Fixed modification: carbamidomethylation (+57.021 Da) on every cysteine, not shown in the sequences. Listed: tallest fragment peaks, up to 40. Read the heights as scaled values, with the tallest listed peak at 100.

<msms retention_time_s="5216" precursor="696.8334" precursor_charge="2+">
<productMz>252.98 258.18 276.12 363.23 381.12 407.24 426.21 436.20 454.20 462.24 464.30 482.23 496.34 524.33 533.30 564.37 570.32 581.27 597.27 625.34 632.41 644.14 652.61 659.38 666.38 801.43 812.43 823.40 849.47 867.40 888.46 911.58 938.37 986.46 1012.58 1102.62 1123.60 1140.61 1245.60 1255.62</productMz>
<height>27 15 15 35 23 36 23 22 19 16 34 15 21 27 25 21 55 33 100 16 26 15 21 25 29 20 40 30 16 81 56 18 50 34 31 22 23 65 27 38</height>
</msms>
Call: HDQTVIEYMEK
Match probability: 99%
Modified residues: none
Elemental formula: C60H93N15O21S
Error: +9.4 ppm
Backbone bonds with an ion: 8 of 10
Neutral mass: 1391.652 Da
Residues the ladder does not order: I6-E7, E10-K11
Assigned peaks: 252.98 b2, 258.18 y2-H2O, 276.12 y2, 363.23 b3-H2O, 381.12 b3, 407.24 y3, 454.20 a4, 464.30 b4-H2O, 482.23 b4, 564.37 b5-NH3, 570.32 y4, 581.27 b5, 666.38 a6, 812.43 y6, 823.40 b7, 911.58 y7, 986.46 b8, 1012.58 y8, 1123.60 y9-NH3, 1140.61 y9, 1255.62 y10

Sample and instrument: Source species: Leishmania donovani. Deep proteome profiling of Leishmania donovani HU3 promastigotes used for proteogenomic re-annotation of the genome, including new protein-coding genes, N-terminal extensions and post-translational modifications. A single cultured sample was digested by different procedures (S-Trap or in-gel, trypsin or chymotrypsin) and analysed by LC-MS/MS; there are no experimental groups. Recorded for this sample: strain: HU3; material: promastigote cells; time: mid-logarithmic growth phase; medium: RPMI with 10% fetal bovine serum and hemin. Protease used: trypsin. Source instrument: LTQ Orbitrap Velos. MS2 resolution: low (0.5 m/z tolerance).